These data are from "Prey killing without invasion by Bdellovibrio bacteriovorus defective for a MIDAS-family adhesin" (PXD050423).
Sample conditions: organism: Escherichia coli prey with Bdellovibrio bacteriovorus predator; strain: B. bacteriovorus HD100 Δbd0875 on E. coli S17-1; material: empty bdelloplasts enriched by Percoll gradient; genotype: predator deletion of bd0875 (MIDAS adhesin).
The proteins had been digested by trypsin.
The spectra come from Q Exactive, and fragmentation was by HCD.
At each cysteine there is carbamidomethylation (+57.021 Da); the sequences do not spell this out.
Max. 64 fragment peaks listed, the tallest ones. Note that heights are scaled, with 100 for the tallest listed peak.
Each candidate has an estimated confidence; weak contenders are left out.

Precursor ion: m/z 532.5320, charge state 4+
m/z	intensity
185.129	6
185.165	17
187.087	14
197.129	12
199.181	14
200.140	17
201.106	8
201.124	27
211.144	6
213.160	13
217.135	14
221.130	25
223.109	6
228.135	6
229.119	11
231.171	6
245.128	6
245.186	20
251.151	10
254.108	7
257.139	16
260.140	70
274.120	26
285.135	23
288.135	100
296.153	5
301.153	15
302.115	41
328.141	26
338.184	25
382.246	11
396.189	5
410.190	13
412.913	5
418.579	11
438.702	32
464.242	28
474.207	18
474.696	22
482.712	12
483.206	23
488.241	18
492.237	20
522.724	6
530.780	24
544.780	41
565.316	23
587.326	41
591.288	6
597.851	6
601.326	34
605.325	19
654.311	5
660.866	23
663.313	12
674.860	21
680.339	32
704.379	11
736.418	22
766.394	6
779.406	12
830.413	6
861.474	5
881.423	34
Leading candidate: FRDEGRDVLLFVDNIYR [near certain]
Mods: none
Precursor error: +3.8 ppm
Matched intensity: 21%
Bond coverage: 8 of 16
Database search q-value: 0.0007
Observed mass: 2126.099 Da
Order not fixed by the main ion series: F1-D7, N14-I15, Y16-R17
Fragment ions: 338.184 [y2]; 438.702 [b7²⁺]; 488.241 [b8²⁺]; 544.780 [b9²⁺]; 565.316 [y4]; 601.326 [b10²⁺]; 663.313 [y5-NH3]; 674.860 [b11²⁺]; 680.339 [y5]; 779.406 [y6]; 830.413 [b14-NH3²⁺]